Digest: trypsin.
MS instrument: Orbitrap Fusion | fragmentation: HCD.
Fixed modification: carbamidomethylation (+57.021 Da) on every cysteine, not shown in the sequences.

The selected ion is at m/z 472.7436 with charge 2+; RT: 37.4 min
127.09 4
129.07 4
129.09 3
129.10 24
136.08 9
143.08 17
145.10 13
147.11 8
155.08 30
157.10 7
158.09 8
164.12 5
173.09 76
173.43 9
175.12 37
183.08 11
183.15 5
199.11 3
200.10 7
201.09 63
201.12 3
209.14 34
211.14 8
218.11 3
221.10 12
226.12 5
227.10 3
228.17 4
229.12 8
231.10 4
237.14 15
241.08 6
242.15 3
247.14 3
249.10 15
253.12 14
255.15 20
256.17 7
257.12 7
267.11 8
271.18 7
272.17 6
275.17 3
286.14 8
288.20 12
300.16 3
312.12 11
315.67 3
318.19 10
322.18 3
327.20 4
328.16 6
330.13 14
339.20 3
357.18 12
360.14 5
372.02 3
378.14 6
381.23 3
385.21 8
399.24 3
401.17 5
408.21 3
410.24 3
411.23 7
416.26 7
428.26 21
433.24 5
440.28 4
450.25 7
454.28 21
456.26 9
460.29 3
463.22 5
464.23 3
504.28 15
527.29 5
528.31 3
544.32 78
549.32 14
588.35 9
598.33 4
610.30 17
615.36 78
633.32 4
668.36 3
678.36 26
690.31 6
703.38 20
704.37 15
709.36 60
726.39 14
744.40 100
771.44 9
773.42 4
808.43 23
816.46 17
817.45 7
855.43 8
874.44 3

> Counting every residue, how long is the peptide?
The peptide is 9 residues long.

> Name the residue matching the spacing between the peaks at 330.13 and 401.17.
Between the peaks lies a gap of 71.04, matching alanine (A), for which the residue mass is 71.04.

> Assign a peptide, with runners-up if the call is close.
1. AEEAAGQLR - near certain, 99%

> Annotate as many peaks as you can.
744.40,y7
544.32,y5
615.36,y6
173.09,a2
201.09,b2
175.12,y1
143.08,int AA
330.13,b3
726.39,y7-H2O
288.20,y2
312.12,b3-H2O
183.08,b2-H2O
456.26,y4-NH3
158.09,y1-NH3
855.43,y8-H2O
271.18,y2-NH3
257.12,int AGQ
416.26,y3
200.10,int AAG
328.16,int AAGQ
401.17,b4
527.29,y5-NH3
598.33,y6-NH3
129.07,int AG
242.15,int QL
464.23,precursor-NH3 2+
399.24,y3-NH3

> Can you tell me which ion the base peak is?
m/z 744.40 = y7; the last 7 residues (EAAGQLR), charge 1+.

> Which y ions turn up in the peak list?
y1, y2, y3, y5, y6 and y7.

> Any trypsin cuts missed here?
No, none.